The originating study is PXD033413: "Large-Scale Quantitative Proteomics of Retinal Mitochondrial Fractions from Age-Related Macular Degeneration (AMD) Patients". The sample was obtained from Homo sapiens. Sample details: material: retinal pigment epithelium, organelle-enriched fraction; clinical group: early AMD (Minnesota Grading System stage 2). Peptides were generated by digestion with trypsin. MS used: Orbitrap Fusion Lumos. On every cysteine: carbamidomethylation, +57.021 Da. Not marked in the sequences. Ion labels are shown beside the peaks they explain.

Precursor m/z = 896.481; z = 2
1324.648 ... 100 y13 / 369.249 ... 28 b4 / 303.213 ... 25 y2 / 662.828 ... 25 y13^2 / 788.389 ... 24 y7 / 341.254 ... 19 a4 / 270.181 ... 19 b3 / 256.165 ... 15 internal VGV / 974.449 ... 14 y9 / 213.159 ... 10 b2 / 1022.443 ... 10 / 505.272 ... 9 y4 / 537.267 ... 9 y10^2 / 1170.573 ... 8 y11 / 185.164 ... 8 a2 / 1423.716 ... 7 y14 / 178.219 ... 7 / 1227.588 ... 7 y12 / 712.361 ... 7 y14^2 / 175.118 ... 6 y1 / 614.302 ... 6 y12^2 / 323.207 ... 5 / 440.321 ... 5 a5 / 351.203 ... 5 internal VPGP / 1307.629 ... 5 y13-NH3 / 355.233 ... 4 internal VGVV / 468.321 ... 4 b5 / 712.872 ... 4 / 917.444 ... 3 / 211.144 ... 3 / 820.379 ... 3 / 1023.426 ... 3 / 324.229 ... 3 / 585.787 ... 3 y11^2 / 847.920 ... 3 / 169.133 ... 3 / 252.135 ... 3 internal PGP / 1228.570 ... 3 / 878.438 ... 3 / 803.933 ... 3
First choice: LVGVVPGPVGEPADSDKR
Confidence: 99%
PTMs: none; Explained intensity: 87%; Bonds covered: 12 of 17; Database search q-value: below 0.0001; Protein match: Probable cysteine--tRNA ligase, mitochondrial (CARS2, Q9HA77); Residues: 207-224; Measured neutral mass: 1790.947 Da; Stretches of unproven order: L1-V2, G10-E11, P12-D14, S15-D16